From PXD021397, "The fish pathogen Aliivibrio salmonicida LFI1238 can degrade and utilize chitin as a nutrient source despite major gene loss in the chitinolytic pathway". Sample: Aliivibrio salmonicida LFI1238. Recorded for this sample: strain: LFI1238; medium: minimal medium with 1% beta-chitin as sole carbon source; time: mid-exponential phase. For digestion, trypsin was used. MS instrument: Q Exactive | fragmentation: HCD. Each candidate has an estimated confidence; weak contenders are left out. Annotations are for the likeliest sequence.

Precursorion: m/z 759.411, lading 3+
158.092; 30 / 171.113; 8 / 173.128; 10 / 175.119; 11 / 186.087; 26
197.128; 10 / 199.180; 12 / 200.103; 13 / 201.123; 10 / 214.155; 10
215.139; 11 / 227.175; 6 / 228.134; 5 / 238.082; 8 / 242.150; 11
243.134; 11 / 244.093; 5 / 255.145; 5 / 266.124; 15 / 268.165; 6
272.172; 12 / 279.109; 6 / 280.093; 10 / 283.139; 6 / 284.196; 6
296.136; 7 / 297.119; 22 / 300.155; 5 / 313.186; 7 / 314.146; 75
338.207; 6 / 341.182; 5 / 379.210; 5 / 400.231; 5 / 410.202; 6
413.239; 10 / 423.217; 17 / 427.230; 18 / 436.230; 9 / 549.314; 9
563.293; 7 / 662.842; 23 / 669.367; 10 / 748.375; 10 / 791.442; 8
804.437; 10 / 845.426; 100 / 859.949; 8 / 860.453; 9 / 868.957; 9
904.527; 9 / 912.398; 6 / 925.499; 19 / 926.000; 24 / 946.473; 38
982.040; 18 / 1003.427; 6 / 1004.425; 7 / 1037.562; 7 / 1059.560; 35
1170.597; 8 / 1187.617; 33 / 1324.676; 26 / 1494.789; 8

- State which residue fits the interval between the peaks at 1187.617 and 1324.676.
  The separation is 137.059, consistent with histidine (H) at residue mass 137.059.

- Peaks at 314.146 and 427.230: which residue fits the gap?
  gap=113.084; residue=leucine or isoleucine (L/I); residue mass=113.084

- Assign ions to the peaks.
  [(175.119, "y1+"), (272.172, "y2+"), (400.231, "y3+"), (563.293, "y4+"), (748.375, "y6+"), (845.426, "y7+"), (423.217, "y7++"), (946.473, "y8+"), (1059.560, "y9+"), (1187.617, "y10+"), (1324.676, "y11+"), (662.842, "y11++"), (1494.789, "y13+"), (804.437, "y14++"), (868.957, "y15++"), (925.499, "y16++"), (982.040, "y17++"), (186.087, "b2+"), (314.146, "b3+"), (427.230, "b4+"), (255.145, "y2-NH3+"), (1170.597, "y10-NH3+"), (859.949, "y15-H2O++"), (1037.562, "y18-NH3++"), (296.136, "b3-H2O+"), (297.119, "b3-NH3+"), (410.202, "b4-NH3+"), (158.092, "a2+"), (171.113, "int. LG"), (197.128, "int. LT-H2O"), (199.180, "int. LI-CO"), (200.103, "int. AQ"), (214.155, "int. QL-CO"), (215.139, "int. LT"), (227.175, "int. LI"), (242.150, "int. QL"), (243.134, "int. IE"), (266.124, "int. HQ"), (283.139, "int. PGQ"), (284.196, "int. LGI"), (300.155, "int. ELG"), (313.186, "int. AQL"), (379.210, "int. IHQ"), (413.239, "int. IELG"), (436.230, "int. GIHQ"), (860.453, "y15-H2O++ isotope"), (926.000, "y16++ isotope")]

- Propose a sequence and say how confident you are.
  NAQLIELGIHQLTPGQYQPR - 0.99

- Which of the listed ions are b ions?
  b2, b3 and b4.